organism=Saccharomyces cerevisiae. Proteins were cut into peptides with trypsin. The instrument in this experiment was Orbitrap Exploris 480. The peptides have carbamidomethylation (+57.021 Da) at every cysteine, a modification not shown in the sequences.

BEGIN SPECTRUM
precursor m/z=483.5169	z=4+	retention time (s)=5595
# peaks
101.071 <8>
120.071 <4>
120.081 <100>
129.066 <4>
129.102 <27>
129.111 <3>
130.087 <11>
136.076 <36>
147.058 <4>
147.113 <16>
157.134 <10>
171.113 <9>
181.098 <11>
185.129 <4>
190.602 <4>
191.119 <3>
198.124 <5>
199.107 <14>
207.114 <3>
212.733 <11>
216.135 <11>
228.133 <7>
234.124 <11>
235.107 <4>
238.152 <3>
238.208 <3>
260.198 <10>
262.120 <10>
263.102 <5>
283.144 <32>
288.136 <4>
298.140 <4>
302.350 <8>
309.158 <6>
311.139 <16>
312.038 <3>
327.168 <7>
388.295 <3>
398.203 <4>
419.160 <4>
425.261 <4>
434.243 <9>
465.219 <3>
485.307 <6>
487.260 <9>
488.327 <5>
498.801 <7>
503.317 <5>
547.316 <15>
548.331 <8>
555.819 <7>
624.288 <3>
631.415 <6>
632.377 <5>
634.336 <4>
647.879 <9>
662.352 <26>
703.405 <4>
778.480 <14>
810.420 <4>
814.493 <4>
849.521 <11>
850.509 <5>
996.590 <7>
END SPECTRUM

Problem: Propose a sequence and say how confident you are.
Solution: {"YFPTQALNFAFKDKIK": "very strong, 99%"}

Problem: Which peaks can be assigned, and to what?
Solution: 101.071: Imm-Q | 120.081: Imm-F | 129.102: y(1)-H2O | 130.087: y(1)-NH3 | 136.076: Imm-Y | 147.113: y(1) | 157.134: internal-AL-CO | 171.113: internal-PT-CO | 181.098: internal-PT-H2O | 185.129: internal-AL | 199.107: internal-PT | 228.133: internal-LN | 234.124: internal-NF-CO | 260.198: y(2) | 262.120: internal-NF | 283.144: a(2) | 309.158: internal-PTQ-H2O | 311.139: b(2) | 327.168: internal-PTQ | 388.295: y(3) | 398.203: internal-PTQA | 425.261: y(7)++ | 485.307: y(4)-H2O | 498.801: y(8)++ | 503.317: y(4) | 555.819: y(9)++ | 631.415: y(5) | 647.879: y(11)++ | 703.405: y(12)-NH3++ | 778.480: y(6) | 849.521: y(7) | 996.590: y(8)